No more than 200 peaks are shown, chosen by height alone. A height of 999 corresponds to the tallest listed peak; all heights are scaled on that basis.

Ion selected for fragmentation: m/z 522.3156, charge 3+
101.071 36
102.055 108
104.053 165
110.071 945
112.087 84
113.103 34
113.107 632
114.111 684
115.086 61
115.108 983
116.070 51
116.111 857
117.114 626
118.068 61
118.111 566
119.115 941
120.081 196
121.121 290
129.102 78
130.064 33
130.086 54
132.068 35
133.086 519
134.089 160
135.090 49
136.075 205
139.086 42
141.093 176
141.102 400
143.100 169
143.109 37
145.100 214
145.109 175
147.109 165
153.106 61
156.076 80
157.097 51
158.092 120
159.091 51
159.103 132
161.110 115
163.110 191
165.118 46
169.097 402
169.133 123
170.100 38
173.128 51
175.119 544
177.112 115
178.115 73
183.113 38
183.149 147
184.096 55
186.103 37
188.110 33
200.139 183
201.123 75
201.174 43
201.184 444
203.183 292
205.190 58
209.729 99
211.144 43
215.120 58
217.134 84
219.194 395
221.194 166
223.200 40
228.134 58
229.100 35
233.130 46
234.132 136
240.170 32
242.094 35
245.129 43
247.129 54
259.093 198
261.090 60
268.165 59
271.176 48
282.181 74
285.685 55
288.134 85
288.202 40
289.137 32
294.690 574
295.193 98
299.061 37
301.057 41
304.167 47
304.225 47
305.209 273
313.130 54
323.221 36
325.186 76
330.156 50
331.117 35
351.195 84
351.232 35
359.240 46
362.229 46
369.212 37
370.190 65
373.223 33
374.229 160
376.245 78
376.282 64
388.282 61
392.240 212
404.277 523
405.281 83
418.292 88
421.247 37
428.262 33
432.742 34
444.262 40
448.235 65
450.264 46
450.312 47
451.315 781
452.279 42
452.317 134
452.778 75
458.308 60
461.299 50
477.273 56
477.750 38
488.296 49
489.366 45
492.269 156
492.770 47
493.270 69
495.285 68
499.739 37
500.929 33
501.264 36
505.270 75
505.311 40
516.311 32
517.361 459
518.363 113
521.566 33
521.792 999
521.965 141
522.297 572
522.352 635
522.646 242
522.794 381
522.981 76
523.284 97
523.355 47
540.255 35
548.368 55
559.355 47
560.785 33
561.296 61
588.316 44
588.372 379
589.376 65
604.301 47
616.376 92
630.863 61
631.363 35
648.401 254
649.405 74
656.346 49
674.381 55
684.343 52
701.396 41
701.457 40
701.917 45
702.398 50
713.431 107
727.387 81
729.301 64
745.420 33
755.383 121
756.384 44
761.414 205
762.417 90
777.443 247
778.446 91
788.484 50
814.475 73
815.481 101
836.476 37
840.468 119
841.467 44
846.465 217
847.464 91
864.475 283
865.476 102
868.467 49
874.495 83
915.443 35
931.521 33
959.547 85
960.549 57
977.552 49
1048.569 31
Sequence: (+304.21)-VLMESIHK(+304.21) (99%)
PTMs: an iTRAQ 8-plex tag on the N-terminus and an iTRAQ 8-plex tag on K8 | Chemical formula: C56[13C]14H121N17[15N]2O18S | Precursor mass error: -1.2 ppm | Share of listed intensity explained: 43% | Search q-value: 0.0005 | Measured neutral mass: 1563.925 Da
Fragment ions: 102.055 Imm-E, 104.053 Imm-M, 110.071 Imm-H, 113.103 reporter ion, 113.107 reporter ion, 114.111 reporter ion, 115.108 reporter ion, 116.111 reporter ion, 117.114 reporter ion, 118.111 reporter ion, 119.115 reporter ion, 121.121 reporter ion, 294.690 y2^2, 295.193 y2^2 M+1, 305.209 cleaved tag, 351.232 y3^2, 376.282 a1, 404.277 b1, 405.281 b1 M+1, 450.264 y5-H2O^2, 451.315 y1, 452.317 y1 M+1, 489.366 a2, 516.311 prec-H2O^3, 517.361 b2, 518.363 b2 M+1, 588.372 y2, 589.376 y2 M+1, 648.401 b3, 649.405 b3 M+1, 701.457 y3, 777.443 b4, 778.446 b4 M+1, 788.484 y4, 836.476 a5, 846.465 b5-H2O, 847.464 b5-H2O M+1, 864.475 b5, 865.476 b5 M+1, 959.547 b6-H2O, 960.549 b6-H2O M+1, 977.552 b6, 1048.569 y6

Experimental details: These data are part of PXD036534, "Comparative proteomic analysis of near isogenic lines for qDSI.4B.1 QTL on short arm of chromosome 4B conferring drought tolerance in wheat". Source species: Triticum aestivum. Near-isogenic wheat lines differing at the drought tolerance QTL qDSI.4B.1 on chromosome 4BS (tolerant versus susceptible isolines) were grown under well-watered or drought stress conditions, and flag leaves were sampled 7 days after anthesis. Leaf proteomes were compared by iTRAQ 8-plex labelling to find proteins behind the tolerance, with three biological replicates. Sample details: strain: near-isogenic line pair qDSI.4B.1-8; material: flag leaf; time: 7 days after anthesis; fraction: 8. The enzyme used for digestion was trypsin. The mass spectrometer used for acquisition was Q Exactive HF.